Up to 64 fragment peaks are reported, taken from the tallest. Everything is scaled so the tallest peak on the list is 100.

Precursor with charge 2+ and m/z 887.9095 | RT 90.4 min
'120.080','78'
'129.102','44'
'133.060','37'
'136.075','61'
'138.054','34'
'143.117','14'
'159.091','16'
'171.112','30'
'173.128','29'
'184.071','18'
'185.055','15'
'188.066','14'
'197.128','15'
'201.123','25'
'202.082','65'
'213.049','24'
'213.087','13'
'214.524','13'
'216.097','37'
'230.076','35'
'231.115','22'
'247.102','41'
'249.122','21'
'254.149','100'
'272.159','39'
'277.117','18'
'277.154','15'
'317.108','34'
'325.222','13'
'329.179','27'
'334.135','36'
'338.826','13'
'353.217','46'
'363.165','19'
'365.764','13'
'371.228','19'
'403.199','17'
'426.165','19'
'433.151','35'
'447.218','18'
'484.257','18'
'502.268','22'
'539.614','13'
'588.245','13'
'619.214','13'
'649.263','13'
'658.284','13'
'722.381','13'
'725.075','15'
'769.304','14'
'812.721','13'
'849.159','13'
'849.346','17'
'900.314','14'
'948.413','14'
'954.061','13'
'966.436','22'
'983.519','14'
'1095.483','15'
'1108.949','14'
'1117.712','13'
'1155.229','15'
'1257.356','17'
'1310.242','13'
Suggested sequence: VATVMWDYFSQLSNN - firm
Calculated mass: 1773.8032 Da
Precursor error: +0.7 ppm
Share of listed intensity explained: 65%
Backbone bonds with an ion: 9 of 14
Taxon: Homo sapiens
Precursor neutral mass: 1773.804 Da
Residues the ladder does not order: V1-A2, W6-Y8, F9-Q11
Ions assigned: 133.060: y1, 247.102: y2, 334.135: y3, 447.218: y4, 171.112: b2, 272.159: b3, 371.228: b4, 502.268: b5, 966.436: b8, 230.076: y2-17, 317.108: y3-17, 254.149: b3-18, 353.217: b4-18, 484.257: b5-18, 1095.483: b9-18, 143.117: a2, 173.128: int. TV-28, 184.071: int. SN-18, 201.123: int. TV, 202.082: int. SN, 216.097: int. SQ, 231.115: int. VM, 329.179: int. SQL, 363.165: int. FSQ, 403.199: int. ATVM, 426.165: int. DYF, 433.151: int. MWD, 120.080: imm F, 136.075: imm Y, 159.091: imm W

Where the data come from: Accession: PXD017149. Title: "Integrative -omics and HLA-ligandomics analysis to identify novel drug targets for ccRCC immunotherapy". The analysed material came from Homo sapiens. Sample details: material: tumor tissue; clinical group: clear cell renal cell carcinoma; extract: HLA class II peptides (Tü39 and L243 immunoprecipitation). These peptides were analyzed without prior protease digestion. Instrument: LTQ Orbitrap; fragmentation: HCD.